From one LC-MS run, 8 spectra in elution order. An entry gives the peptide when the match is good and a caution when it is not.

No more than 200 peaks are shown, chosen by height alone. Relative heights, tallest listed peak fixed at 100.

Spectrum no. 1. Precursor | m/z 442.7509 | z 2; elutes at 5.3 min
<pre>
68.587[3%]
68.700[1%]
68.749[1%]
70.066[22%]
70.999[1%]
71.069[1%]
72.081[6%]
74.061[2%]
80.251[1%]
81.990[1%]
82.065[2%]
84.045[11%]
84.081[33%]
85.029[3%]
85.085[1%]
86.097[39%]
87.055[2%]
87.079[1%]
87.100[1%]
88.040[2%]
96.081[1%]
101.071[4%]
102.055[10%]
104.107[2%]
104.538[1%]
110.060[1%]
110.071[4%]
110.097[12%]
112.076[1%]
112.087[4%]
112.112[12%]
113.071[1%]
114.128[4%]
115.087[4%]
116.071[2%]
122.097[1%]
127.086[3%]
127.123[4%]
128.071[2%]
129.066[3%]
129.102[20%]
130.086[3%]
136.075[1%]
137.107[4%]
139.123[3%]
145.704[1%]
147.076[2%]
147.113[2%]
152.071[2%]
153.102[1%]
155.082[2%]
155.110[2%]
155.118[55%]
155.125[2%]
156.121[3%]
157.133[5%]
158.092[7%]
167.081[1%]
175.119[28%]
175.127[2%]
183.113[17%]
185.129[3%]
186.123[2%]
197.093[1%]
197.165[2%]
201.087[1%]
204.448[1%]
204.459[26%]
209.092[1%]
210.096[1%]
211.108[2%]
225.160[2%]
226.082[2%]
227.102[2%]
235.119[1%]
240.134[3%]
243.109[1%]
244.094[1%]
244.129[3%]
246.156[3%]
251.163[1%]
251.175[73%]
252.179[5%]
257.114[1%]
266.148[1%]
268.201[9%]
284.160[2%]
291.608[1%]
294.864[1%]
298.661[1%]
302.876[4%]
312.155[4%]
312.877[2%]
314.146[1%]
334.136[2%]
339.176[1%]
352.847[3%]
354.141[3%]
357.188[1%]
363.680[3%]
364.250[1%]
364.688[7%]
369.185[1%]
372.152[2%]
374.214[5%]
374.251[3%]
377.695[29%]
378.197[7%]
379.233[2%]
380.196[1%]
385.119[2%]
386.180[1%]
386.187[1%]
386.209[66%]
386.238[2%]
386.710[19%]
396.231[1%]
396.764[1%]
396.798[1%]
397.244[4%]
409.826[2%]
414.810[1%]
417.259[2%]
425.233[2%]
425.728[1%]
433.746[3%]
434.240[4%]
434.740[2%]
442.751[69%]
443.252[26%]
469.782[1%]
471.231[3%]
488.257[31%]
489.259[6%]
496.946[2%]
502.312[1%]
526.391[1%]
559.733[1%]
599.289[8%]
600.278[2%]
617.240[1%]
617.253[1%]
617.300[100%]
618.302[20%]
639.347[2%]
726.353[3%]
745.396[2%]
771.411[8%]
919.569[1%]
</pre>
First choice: [Delta:H(2)C(2)]-LKENQAR (confidence 35%); other (confidence 65%)
Fragment annotation:
617.300  y5
251.175  b2-NH3
442.751  precursor²⁺
86.097  imm L/I
84.081  imm K-NH3
488.257  y4
175.119  y1
443.252  precursor²⁺ isotope
618.302  y5 isotope
112.112  a1
84.045  imm E-H2O
102.055  imm E
268.201  b2
599.289  y5-H2O
364.688  y6-NH3²⁺
158.092  y1-NH3
489.259  y4 isotope
252.179  b2-NH3 isotope
374.214  y3
101.071  imm Q
434.240  precursor-NH3²⁺
112.087  imm R-NH3
397.244  b3
246.156  y2
433.746  precursor-H2O²⁺
471.231  y4-NH3
354.141  int. ENQ-H2O
434.740  precursor-NH3²⁺ isotope
379.233  b3-H2O
639.347  b5
226.082  int. EN-H2O
372.152  int. ENQ
87.055  imm N
600.278  y5-NH3
745.396  y6
357.188  y3-NH3
243.109  int. NQ
85.085  imm K-NH3 isotope
244.094  int. EN
314.146  int. NQA
87.100  imm L/I isotope

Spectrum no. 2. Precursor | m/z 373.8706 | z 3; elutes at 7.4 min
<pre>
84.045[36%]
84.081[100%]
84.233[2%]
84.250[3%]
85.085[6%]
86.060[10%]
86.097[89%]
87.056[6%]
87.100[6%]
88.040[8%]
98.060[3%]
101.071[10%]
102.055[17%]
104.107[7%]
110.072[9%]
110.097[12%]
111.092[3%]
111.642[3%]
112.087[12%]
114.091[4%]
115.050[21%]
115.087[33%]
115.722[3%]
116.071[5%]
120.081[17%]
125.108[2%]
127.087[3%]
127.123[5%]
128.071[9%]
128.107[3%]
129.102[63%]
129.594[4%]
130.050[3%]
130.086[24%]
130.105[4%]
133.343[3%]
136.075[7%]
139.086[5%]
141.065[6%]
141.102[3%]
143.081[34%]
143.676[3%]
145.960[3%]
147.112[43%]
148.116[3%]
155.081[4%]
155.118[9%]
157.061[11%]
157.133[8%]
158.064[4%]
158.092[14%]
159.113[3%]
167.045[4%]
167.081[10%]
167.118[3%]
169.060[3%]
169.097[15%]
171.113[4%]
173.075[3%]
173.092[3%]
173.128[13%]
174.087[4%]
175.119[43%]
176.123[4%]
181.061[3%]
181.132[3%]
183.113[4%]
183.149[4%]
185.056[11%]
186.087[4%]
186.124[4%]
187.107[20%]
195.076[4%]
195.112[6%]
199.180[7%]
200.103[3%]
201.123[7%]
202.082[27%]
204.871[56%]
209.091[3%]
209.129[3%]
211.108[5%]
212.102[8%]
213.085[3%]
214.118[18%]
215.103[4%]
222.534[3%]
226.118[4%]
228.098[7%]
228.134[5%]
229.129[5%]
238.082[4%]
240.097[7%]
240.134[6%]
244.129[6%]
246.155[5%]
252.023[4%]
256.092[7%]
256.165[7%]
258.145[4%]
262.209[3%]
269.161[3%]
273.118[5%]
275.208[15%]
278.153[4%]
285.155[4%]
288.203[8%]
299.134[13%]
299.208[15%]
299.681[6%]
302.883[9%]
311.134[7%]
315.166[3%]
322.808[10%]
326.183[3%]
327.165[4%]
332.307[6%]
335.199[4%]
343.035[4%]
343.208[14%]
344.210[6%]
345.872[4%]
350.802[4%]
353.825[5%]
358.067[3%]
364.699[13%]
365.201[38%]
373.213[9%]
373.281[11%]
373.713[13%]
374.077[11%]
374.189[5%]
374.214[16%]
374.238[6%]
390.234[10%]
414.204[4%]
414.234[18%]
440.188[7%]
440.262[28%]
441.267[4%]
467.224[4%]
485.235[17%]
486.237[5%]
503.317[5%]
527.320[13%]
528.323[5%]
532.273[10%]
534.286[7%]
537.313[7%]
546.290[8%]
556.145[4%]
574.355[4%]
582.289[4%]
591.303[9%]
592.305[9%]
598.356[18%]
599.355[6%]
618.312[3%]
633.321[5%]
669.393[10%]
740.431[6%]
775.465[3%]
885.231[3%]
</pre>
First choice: SPTQAPPPPAR isolated at M+1 (confidence 90%)
Chemical formula: C49H79N15O15
Theoretical neutral mass: 1117.5880 Da
Matched intensity: 15%
Protein: Sorbin and SH3 domain containing 2 (Sorbs2, D3Z0N2)
Fragment annotation:
175.119  y1
84.045  imm Q-NH3
440.262  y4
485.235  b5
343.208  y3
158.092  y1-NH3
112.087  imm R-NH3
167.081  b2-H2O
101.071  imm Q
537.313  y5
344.210  y3 isotope
486.237  b5 isotope
246.155  y2
229.129  y2-NH3
467.224  b5-H2O
176.123  y1 isotope
258.145  a3
582.289  b6
441.267  y4 isotope
269.161  y5²⁺
326.183  y3-NH3

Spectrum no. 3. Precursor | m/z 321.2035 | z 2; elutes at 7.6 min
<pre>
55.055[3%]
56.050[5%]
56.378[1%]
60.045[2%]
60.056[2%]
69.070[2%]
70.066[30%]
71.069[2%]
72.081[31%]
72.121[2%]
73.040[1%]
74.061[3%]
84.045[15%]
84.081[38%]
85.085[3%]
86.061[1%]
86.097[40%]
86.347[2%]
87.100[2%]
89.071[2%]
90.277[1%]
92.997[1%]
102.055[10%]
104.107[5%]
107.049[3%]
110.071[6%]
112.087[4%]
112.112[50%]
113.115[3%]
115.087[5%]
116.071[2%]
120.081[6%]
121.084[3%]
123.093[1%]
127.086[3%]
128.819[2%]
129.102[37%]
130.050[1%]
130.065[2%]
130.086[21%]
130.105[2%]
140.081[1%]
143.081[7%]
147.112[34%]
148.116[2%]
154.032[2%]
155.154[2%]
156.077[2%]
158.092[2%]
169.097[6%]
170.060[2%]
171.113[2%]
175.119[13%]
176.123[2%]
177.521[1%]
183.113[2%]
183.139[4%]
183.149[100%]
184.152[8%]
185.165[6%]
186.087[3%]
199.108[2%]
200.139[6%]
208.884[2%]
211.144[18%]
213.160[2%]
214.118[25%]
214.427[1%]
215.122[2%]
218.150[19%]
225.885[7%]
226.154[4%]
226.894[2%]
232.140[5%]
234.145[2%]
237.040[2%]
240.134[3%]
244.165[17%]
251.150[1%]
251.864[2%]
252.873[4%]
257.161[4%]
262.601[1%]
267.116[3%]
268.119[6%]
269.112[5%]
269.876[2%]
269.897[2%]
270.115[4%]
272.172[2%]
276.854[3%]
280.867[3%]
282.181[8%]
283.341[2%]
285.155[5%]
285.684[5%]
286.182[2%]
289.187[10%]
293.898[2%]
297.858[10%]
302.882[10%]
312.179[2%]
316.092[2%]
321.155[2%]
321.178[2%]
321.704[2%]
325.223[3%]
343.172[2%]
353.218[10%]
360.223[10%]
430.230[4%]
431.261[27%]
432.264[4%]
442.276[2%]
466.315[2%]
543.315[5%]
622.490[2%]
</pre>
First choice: [Delta:H(2)C(2)]-ALAAAAK (confidence 85%); other (confidence 15%)
Theoretical neutral mass: 640.3908 Da
Matched intensity: 56%
Protein: Myosin-11 (Myh11, O08638)
Fragment annotation:
183.149  a2
86.097  imm L/I
84.081  imm K-NH3
129.102  y1-H2O
147.112  y1
70.066  a1
431.261  y5
214.118  int. AAA
130.086  y1-NH3
218.150  y2
211.144  b2
360.223  y4
353.218  b4
289.187  y3
184.152  a2 isotope
282.181  b3
143.081  int. AA
200.139  y2-H2O
285.155  int. AAAA
115.087  int. AA-CO
432.264  y5 isotope
85.085  imm K-NH3 isotope
325.223  a4
148.116  y1 isotope
87.100  imm L/I isotope
71.069  a1 isotope
215.122  int. AAA isotope

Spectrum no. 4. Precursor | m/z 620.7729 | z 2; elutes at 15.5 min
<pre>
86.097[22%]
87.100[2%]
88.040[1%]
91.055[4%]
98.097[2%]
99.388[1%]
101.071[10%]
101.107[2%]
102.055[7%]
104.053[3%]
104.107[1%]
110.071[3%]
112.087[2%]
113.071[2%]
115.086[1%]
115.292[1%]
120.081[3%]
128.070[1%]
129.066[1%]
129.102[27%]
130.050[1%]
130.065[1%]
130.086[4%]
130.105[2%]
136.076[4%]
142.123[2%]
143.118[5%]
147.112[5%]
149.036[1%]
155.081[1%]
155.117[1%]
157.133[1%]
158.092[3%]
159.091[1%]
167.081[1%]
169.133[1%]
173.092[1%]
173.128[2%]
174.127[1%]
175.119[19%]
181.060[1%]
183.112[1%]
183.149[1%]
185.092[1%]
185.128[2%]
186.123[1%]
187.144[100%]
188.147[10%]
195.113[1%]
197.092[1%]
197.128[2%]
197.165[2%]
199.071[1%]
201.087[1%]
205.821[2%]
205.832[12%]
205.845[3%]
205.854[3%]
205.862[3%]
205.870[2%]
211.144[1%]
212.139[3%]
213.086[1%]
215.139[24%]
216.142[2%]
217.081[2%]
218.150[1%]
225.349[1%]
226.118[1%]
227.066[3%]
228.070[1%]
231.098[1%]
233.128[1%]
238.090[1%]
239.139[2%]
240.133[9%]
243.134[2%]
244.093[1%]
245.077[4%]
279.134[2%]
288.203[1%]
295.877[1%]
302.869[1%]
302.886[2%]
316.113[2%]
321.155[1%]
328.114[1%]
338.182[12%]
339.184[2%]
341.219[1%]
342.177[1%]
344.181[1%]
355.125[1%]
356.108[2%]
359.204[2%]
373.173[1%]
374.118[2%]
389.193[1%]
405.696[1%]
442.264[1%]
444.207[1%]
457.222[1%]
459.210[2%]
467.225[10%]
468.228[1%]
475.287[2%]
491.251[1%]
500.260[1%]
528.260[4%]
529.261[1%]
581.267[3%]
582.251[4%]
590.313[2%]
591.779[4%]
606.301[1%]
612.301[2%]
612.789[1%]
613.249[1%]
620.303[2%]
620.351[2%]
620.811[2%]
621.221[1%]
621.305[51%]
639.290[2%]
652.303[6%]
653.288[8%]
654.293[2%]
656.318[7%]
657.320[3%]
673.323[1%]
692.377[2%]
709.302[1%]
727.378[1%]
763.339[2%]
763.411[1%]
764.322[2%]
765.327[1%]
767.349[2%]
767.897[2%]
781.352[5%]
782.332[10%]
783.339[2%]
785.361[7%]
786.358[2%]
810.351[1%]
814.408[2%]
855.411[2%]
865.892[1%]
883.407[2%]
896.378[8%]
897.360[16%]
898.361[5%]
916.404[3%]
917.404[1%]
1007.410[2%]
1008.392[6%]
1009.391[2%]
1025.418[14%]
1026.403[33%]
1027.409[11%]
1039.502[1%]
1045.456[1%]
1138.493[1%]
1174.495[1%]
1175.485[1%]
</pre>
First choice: TLEDQAN[Deamidated]EYR isolated at M+1 (confidence 50%); TLEDQ[Deamidated]AN[Deamidated]EYR (confidence 40%); other (confidence 10%)
Protein: Myosin-6 (Myh6, Q02566)
Fragment annotation under the best match:
187.144  a2
215.139  b2
86.097  imm L/I
175.119  y1
1025.418  y8
338.182  y2
188.147  a2 isotope
101.071  imm Q
467.225  y3
653.288  y5
896.378  y7
102.055  imm E
1008.392  y8-NH3
781.352  y6
582.251  y4
136.076  imm Y
245.077  int. ED
227.066  int. ED-H2O
158.092  y1-NH3
112.087  imm R-NH3
216.142  b2 isotope
87.100  imm L/I isotope
197.128  b2-H2O
339.184  y2 isotope
243.134  int. LE
654.293  y5 isotope
1009.391  y8-NH3 isotope
217.081  int. ED-CO
316.113  int. AN[Deamidated]E
764.322  y6-NH3
459.210  b4
1007.410  y8-H2O
763.339  y6-H2O
765.327  y6-NH3 isotope
468.228  y3 isotope
344.181  b3
1138.493  y9
88.040  imm D
321.155  y2-NH3
244.093  int. DQ
228.070  int. ED-H2O isotope

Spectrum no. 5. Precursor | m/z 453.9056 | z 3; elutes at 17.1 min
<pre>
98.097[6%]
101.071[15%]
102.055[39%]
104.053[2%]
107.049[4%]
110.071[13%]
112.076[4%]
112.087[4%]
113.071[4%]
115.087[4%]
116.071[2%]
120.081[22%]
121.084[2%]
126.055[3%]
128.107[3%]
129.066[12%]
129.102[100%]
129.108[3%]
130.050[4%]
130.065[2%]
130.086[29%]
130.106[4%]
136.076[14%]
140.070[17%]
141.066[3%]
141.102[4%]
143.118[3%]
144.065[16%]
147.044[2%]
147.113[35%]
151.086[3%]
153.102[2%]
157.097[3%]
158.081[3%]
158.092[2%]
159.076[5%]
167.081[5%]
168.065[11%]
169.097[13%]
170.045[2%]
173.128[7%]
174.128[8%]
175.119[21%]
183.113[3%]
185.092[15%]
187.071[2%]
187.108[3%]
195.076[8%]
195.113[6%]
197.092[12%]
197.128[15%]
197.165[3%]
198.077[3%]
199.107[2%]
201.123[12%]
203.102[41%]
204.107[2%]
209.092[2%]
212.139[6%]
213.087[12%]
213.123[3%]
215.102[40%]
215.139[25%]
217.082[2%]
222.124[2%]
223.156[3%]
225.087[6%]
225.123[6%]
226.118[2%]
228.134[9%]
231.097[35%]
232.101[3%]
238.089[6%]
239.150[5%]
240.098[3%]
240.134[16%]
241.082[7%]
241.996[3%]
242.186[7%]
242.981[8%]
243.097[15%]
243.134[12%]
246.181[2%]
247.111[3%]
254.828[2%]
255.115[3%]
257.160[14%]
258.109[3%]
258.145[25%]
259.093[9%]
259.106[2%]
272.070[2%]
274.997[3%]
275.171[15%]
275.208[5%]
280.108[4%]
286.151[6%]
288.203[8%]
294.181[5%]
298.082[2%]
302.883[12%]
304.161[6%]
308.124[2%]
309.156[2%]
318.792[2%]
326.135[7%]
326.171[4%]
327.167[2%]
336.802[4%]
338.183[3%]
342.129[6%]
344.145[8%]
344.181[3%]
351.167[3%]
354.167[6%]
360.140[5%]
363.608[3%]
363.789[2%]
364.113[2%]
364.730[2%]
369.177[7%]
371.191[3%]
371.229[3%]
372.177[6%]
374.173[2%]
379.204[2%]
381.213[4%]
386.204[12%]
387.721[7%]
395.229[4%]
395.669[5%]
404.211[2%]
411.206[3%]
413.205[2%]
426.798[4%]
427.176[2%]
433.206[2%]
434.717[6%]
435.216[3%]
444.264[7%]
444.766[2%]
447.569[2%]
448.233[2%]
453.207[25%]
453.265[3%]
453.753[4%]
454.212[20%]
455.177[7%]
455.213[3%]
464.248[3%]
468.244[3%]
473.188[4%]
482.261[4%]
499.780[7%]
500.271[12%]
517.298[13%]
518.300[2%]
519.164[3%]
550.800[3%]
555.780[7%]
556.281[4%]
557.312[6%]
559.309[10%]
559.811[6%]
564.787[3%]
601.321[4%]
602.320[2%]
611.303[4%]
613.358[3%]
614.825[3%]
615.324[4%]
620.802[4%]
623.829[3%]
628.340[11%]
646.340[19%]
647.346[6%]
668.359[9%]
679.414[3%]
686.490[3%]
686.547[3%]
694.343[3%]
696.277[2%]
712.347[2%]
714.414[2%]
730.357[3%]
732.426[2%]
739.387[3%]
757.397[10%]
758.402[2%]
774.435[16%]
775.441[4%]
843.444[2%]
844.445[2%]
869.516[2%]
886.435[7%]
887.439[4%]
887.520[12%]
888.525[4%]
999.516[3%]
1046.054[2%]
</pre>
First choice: [Acetyl]-AETELKELEQK (confidence 85%); other (confidence 15%)
Chemical formula: C58H98N14O23
Theoretical neutral mass: 1358.6929 Da
Matched intensity: 38%
Protein: Myosin-11 (Myh11, O08638)
Fragment annotation:
129.102  y1-H2O
215.102  a2
102.055  imm E
147.113  y1
130.086  y1-NH3
258.145  y2-NH3
646.340  y5
774.435  y6
243.097  b2
275.171  y2
101.071  imm Q
257.160  y2-H2O
517.298  y4
887.520  y7
386.204  y3-H2O
500.271  y4-NH3
559.309  y9²⁺
344.145  b3
326.135  b3-H2O
499.780  y8-H2O²⁺
387.721  y6²⁺
444.264  y7²⁺
225.087  b2-H2O
342.129  int. ETE-H2O
559.811  y9²⁺ isotope
372.177  int. ELE
647.346  y5 isotope
354.167  int. ELE-H2O
360.140  int. ETE
615.324  y10-H2O²⁺ isotope
326.171  int. TEL-H2O
775.441  y6 isotope
473.188  b4
888.525  y7 isotope
614.825  y10-H2O²⁺
623.829  y10²⁺
344.181  int. TEL
371.229  int. ELK
550.800  y9-NH3²⁺
371.191  int. LEQ
404.211  y3
379.204  y6-NH3²⁺
518.300  y4 isotope
448.233  precursor-NH3³⁺
444.766  y7²⁺ isotope
869.516  y7-H2O
413.205  b7-H2O²⁺

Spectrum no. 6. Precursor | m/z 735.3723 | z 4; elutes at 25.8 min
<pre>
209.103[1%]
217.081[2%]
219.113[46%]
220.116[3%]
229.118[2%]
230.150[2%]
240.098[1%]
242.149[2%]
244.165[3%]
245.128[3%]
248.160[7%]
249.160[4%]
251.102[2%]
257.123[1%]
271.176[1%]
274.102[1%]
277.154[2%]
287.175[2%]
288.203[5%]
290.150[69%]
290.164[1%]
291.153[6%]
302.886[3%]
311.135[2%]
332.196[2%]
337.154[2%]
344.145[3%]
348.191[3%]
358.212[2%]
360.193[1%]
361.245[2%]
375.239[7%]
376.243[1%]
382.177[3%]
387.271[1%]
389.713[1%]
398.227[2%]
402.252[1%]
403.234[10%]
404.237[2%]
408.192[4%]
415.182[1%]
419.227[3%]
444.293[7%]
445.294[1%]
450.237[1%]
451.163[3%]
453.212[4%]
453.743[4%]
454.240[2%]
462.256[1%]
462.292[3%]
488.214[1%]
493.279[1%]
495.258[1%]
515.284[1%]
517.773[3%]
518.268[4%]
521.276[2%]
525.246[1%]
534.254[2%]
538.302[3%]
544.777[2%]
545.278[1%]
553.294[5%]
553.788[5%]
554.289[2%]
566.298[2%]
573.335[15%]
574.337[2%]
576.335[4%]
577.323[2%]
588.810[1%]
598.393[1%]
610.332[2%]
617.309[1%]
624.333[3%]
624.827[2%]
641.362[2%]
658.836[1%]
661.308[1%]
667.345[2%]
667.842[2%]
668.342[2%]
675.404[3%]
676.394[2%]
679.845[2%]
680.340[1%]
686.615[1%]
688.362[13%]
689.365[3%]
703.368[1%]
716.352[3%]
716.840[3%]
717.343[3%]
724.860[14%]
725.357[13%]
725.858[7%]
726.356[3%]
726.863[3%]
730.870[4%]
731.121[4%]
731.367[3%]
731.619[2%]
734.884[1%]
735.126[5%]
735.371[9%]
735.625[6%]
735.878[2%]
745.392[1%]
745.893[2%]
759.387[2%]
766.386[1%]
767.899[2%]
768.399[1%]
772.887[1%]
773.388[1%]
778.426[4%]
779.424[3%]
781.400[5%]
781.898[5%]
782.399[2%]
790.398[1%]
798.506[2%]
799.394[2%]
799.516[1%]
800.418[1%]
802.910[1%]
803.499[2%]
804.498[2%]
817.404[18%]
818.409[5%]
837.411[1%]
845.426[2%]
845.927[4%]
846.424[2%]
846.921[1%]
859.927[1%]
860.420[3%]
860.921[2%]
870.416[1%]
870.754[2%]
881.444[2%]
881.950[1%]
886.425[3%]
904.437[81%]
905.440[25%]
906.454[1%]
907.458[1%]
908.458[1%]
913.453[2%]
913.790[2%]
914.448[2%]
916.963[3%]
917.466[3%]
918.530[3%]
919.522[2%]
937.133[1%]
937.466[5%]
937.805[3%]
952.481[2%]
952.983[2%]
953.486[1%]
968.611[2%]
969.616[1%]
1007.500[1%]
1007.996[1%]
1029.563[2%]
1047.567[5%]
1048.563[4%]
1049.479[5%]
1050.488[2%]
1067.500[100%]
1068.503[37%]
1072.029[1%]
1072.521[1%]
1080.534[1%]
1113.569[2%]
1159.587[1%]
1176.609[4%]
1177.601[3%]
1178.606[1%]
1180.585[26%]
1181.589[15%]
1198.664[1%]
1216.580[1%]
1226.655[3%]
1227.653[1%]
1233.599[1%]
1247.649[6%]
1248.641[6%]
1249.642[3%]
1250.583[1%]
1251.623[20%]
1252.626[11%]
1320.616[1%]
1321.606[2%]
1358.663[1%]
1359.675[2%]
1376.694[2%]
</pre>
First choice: KALQEAHQQALDDLQ[Deamidated]AEEDKVNTLTK isolated at M+1 (confidence 90%)
Chemical formula: C124H205N35O47
Theoretical neutral mass: 2936.4727 Da
Matched intensity: 26%
Fragment annotation:
724.860  b13²⁺
725.357  b13²⁺ isotope
735.371  precursor⁴⁺ isotope
248.160  y2
725.858  b13²⁺ 2nd isotope
735.625  precursor⁴⁺ 2nd isotope
1248.641  y11 isotope
1247.649  y11
735.126  precursor⁴⁺
937.466  y25³⁺ isotope
781.898  b14²⁺ isotope
1047.567  y9
553.294  b10²⁺
781.400  b14²⁺
778.426  b7
845.927  b15²⁺
731.121  precursor-NH3⁴⁺ isotope
730.870  precursor-NH3⁴⁺
1048.563  y9 isotope
576.335  y5
1176.609  y10
453.743  b8²⁺
918.530  y8
517.773  b9²⁺
779.424  b7 isotope
937.805  y25³⁺ 2nd isotope
675.404  y6
726.356  b13²⁺ 3rd isotope
716.352  b13-NH3²⁺
860.420  y15²⁺
624.333  y11²⁺
731.367  precursor-NH3⁴⁺ 2nd isotope
916.963  y16²⁺
1249.642  y11 2nd isotope
462.292  y4
917.466  y16²⁺ isotope
782.399  b14²⁺ 2nd isotope
913.453  y24³⁺
735.878  precursor⁴⁺ 3rd isotope
521.276  b14³⁺
846.424  b15²⁺ isotope
952.481  y17²⁺
731.619  precursor-NH3⁴⁺ 3rd isotope
803.499  y7
804.498  y7 isotope
667.842  b12²⁺ isotope
361.245  y3
668.342  b12²⁺ 2nd isotope
913.790  y24³⁺ isotope
454.240  b8²⁺ isotope
860.921  y15²⁺ isotope
230.150  y2-H2O
881.444  b16²⁺
667.345  b12²⁺
641.362  b6
745.893  y13²⁺ isotope
277.154  b5-NH3²⁺
952.983  y17²⁺ isotope
679.845  y12-H2O²⁺
544.777  b10-NH3²⁺
1376.694  y12
1359.675  y12-NH3
1029.563  y9-H2O
802.910  y14²⁺
937.133  y25³⁺
837.411  b15-NH3²⁺
588.810  y10²⁺
389.713  b7²⁺
1007.996  y18-H2O²⁺ isotope
846.921  b15²⁺ 2nd isotope
766.386  y20³⁺
881.950  b16²⁺ isotope
1007.500  y18-H2O²⁺
680.340  y12-H2O²⁺ isotope
745.392  y13²⁺
908.458  y16-NH3²⁺
1080.534  y19²⁺
402.252  y7²⁺
953.486  y17²⁺ 2nd isotope
1072.029  y19-NH3²⁺
1159.587  y10-NH3
773.388  b14-NH3²⁺ isotope
515.284  y9-H2O²⁺
545.278  b10-NH3²⁺ isotope
772.887  b14-NH3²⁺
658.836  b12-NH3²⁺

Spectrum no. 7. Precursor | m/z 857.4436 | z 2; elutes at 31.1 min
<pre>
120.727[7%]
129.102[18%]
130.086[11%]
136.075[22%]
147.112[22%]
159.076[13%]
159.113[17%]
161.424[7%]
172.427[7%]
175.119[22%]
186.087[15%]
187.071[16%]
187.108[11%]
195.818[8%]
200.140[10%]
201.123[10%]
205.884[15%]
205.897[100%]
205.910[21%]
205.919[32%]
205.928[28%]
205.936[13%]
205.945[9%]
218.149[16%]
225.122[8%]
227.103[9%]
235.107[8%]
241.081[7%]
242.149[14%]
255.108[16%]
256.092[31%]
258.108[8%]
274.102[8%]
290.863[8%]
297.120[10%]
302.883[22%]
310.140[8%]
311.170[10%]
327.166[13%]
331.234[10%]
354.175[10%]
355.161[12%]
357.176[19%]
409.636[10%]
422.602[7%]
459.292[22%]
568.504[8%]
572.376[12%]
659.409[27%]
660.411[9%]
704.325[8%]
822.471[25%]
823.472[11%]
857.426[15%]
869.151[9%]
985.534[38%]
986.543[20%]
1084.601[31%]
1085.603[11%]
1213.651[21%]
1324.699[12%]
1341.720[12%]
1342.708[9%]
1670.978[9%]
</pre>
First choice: GQ[Deamidated]SVQQ[Deamidated]VYYSIGALAK (confidence 50%); GQSVQQ[Deamidated]VYYSIGALAK isolated at M+1 (confidence 40%)
Protein: Myosin-6 (Myh6, Q02566)
Fragment annotation under the best match:
985.534  y9
256.092  b3-H2O
1084.601  y10
659.409  y7
822.471  y8
459.292  y5
136.075  imm Y
147.112  y1
1213.651  y11
986.543  y9 isotope
357.176  int. VQQ[Deamidated]
129.102  y1-H2O
187.071  b2
218.149  y2
242.149  int. IGA
159.076  a2
572.376  y6
355.161  b4-H2O
130.086  y1-NH3
1085.603  y10 isotope
823.472  y8 isotope
331.234  y3
201.123  y2-NH3
200.140  y2-H2O
660.411  y7 isotope
274.102  b3

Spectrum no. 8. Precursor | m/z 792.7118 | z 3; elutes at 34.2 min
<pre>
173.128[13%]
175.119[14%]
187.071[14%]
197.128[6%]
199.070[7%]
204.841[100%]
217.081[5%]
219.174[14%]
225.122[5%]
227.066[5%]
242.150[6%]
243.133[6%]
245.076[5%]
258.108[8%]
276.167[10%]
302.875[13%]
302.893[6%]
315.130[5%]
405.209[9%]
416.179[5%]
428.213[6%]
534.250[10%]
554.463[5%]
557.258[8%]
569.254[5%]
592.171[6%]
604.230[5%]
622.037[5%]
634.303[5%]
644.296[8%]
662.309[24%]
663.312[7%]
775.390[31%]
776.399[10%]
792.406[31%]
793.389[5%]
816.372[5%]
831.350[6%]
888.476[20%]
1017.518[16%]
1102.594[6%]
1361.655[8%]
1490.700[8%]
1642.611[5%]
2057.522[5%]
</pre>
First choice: DAAGLESQLQ[Deamidated]DTQELLQEETR isolated at M+1 (confidence 75%); DAAGLESQ[Deamidated]LQDTQELLQEETR isolated at M+1 (confidence 10%)
Protein: Myosin-10 (Myh10, Q61879)
Fragment annotation under the best match:
775.390  y6
662.309  y5
888.476  y7
1017.518  y8
187.071  b2
175.119  y1
276.167  y2
776.399  y6 isotope
534.250  y4
405.209  y3
1361.655  y11
557.258  b6
258.108  b3
1490.700  y12
663.312  y5 isotope
199.070  int. ES-H2O
242.150  int. QL
428.213  b5
243.133  int. LE
217.081  int. ES
315.130  b4
245.076  int. Q[Deamidated]D
225.122  int. LE-H2O

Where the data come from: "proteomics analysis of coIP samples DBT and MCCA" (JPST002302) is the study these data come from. The sample under study is from Mus musculus. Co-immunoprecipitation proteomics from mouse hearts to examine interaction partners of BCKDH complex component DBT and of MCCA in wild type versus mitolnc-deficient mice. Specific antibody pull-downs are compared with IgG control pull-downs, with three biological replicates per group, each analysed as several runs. Heart lysates in RIPA buffer immunoprecipitated with anti-DBT, anti-MCCA or IgG on protein G beads; tryptic peptides analysed label-free by nanoLC C18 on Q Exactive HF, positive ESI, data-dependent acquisition. Sample details: treatment: IgG control pull-down. Cleaved with trypsin. Fragment ions were generated by HCD.